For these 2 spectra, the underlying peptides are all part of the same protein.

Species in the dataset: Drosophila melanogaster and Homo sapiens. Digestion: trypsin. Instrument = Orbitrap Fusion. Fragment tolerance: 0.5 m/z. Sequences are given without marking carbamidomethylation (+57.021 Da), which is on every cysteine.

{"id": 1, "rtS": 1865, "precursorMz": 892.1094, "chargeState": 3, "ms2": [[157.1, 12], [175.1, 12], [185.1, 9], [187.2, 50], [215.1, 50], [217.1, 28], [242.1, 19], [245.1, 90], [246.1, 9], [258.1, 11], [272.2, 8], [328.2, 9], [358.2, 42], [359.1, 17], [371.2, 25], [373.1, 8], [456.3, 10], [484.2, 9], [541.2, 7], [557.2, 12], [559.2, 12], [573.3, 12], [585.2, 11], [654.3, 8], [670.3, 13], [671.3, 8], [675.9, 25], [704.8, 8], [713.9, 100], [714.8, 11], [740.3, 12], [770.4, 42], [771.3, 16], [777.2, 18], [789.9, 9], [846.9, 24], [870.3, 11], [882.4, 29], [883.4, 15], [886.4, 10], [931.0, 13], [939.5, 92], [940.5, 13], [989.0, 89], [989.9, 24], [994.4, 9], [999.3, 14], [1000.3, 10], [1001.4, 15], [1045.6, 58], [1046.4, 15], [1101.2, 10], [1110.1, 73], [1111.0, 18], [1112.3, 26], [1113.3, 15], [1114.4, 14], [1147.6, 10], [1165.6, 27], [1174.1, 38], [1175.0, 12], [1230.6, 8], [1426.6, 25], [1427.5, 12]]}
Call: TLIQELVNANVEPEEFCDRLER
ID confidence: 99%
Peak assignments: {"y1-18": 157.1, "y1": 175.1, "a2": 187.2, "b2": 215.1, "b3": 328.2, "b4": 456.3, "y4": 573.3, "b5": 585.2, "y5-18 or a6": 670.3, "y10^2": 675.9, "y11^2": 740.3, "y12^2": 789.9, "y13^2": 846.9, "y14^2": 882.4, "parent-18^3": 886.4, "y15^2": 939.5, "y16^2": 989.0, "b17^2": 994.4, "y17^2": 1045.6, "y18-18^2": 1101.2, "y18^2": 1110.1, "y19^2": 1174.1, "y20^2": 1230.6}

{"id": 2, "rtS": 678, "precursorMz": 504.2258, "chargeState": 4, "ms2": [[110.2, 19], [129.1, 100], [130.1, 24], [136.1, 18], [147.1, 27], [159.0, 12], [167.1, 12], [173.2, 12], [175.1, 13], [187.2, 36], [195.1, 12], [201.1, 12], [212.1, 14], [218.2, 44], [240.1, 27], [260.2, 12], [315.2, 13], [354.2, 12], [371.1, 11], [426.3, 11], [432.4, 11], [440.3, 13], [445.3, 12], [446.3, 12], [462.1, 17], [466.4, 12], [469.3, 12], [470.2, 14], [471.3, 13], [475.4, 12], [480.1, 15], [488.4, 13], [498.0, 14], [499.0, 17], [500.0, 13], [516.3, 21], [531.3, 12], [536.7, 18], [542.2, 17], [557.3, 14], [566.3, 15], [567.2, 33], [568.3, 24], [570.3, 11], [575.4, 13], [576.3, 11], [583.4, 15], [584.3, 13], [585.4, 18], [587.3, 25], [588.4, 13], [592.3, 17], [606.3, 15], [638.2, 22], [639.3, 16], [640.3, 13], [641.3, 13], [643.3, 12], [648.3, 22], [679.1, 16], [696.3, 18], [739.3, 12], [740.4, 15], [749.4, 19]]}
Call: EQMQNSLNHNSNHFDAK
ID confidence: 99%
Peak assignments: {"y1-18": 129.1, "y1": 147.1, "y2": 218.2, "b2-18": 240.1, "b3-18": 371.1, "y4": 480.1, "y10^2": 592.3, "y13^2": 749.4}

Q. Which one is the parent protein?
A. Transcription initiation factor TFIID subunit 4 (Taf4, P47825, Drosophila melanogaster).

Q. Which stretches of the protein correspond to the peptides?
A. TLIQELVNANVEPEEFCDRLER (321-342), EQMQNSLNHNSNHFDAK (576-592).

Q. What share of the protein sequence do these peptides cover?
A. Residues covered: 39; residues in the protein: 921; coverage: 4%.